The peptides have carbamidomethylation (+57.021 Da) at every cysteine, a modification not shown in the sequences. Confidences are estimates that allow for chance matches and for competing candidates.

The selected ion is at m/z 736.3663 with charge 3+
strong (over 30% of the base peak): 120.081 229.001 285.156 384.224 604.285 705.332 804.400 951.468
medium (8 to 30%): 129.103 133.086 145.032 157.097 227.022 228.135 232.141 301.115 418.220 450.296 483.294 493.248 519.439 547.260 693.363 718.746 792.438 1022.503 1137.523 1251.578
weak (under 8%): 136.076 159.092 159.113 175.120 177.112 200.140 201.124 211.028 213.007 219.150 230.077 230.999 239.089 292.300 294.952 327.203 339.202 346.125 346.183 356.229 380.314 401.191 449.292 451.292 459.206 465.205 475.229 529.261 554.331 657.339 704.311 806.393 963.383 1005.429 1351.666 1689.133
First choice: VQVVACLSVNDAFVTGEWGR
Posterior probability: 0.99
Other contenders: none
PTMs: only the fixed ones
Formula: C97H151N27O30S
Precursor mass error: -3.2 ppm
Matched intensity: 52%
Protein match: Peroxiredoxin-5, mitochondrial (PRDX5, P30044)
Residues: 120-139
Organism: Homo sapiens
Order not shown by the fragments: V1-Q2, V4-C6, L7-V9
Identified fragments:
mz,ion
120.081,Imm-F
159.092,Imm-W
175.120,y_1
200.140,a_2
201.124,internal LS
228.135,b_2
230.077,internal ND
232.141,y_2
301.115,internal NDA
327.203,b_3
401.191,y_3-NH3
418.220,y_3
547.260,y_4
604.285,y_5
657.339,b_6
705.332,y_6
804.400,y_7
951.468,y_8
1022.503,y_9
1137.523,y_10
1251.578,y_11

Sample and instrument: Derived from Homo sapiens. Fragmentation was done with HCD.